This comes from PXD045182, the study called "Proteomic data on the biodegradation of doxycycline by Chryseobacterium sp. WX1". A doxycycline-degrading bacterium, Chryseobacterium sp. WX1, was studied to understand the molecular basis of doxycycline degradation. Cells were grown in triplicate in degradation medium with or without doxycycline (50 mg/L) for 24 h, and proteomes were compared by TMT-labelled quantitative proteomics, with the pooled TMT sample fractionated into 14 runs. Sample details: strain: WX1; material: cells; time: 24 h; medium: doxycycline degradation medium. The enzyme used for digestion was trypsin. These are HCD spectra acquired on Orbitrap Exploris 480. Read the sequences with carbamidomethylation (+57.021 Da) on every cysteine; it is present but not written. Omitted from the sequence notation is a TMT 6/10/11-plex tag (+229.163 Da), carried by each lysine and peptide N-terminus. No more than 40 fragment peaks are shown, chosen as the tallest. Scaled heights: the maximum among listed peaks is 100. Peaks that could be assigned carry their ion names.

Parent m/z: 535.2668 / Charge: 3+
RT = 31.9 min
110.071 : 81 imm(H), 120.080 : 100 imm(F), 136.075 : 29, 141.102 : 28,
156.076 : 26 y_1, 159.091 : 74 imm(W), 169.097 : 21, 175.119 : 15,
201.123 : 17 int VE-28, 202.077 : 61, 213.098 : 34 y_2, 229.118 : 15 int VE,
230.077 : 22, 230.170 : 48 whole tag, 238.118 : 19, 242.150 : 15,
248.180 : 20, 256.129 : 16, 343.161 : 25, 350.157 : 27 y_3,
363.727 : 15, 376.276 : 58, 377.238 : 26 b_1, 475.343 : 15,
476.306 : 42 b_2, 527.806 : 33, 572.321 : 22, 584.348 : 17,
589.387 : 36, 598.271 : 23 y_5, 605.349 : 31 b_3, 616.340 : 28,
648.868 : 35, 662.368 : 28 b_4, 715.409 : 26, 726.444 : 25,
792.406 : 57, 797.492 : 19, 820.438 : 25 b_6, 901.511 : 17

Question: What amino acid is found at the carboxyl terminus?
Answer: Histidine, i.e. H.

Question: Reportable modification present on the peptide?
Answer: Modifications to report: none.

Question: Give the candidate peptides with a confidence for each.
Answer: FVEGTGWTFHGH [99%]

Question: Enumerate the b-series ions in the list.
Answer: b1, b2, b3, b4 and b6.